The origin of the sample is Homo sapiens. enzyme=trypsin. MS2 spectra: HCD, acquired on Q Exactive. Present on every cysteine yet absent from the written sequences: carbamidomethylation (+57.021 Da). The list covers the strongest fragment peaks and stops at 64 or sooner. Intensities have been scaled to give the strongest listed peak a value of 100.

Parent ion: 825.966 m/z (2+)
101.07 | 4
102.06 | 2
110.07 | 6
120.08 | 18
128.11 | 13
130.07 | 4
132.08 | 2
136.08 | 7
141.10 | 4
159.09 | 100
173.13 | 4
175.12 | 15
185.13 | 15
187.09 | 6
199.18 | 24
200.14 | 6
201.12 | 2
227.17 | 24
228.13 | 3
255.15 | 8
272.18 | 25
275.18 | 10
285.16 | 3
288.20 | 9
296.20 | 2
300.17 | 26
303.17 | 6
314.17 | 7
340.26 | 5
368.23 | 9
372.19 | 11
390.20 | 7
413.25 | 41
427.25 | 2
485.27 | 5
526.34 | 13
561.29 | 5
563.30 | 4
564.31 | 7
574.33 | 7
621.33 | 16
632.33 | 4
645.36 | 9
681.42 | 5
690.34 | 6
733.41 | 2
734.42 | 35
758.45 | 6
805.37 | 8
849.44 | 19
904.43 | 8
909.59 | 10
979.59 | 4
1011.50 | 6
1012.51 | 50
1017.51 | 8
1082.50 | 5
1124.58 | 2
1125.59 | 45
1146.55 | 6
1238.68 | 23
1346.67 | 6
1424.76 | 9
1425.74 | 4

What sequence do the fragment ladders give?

With m/z 825.966 and charge 2+, the precursor has a neutral mass of 1649.917 Da.

From a start of water plus a proton (19.018), the y ions read from the C-terminal end:
y1 185.13: +166.11 = R(+10.01)
y2 314.17: +129.04 = E
y3 427.25: +113.08 = L/I
y4 564.31: +137.06 = H
y5 621.33: +57.02 = G
y6 734.42: +113.09 = L/I
y7 849.44: +115.02 = D
y8 1012.51: +163.07 = Y
y9 1125.59: +113.08 = L/I
y10 1238.68: +113.09 = L/I
y11 1424.76: +186.08 = W
From the final y ion to the full peptide (MH+): 226.16 = possibly L/I + L/I

The b series goes from the N-terminus, and its starting value is a proton (1.007):
b2 227.17: +226.16 = possibly L/I + L/I
b3 413.25: +186.08 = W
b4 526.34: +113.09 = L/I

Combined: [gap 226.16]WLLYDLGHLER(+10). These steps give only the mass of each gap. L stands for leucine or isoleucine, which have the same mass.

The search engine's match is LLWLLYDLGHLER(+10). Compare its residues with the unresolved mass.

226.16: LL, 226.168 by calculation
Peptide mass: 1649.917 Da (calculated).

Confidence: 99%
Peak identities: 185.13 [y1] | 314.17 [y2] | 427.25 [y3] | 564.31 [y4] | 621.33 [y5] | 734.42 [y6] | 849.44 [y7] | 1012.51 [y8] | 1125.59 [y9] | 563.30 [y9++] | 1238.68 [y10] | 1424.76 [y11] | 227.17 [b2] | 413.25 [b3] | 526.34 [b4] | 199.18 [a2] | 272.18 [internal-LW-CO] | 300.17 [internal-LW] | 102.06 [Imm-E] | 110.07 [Imm-H] | 136.08 [Imm-Y] | 159.09 [Imm-W]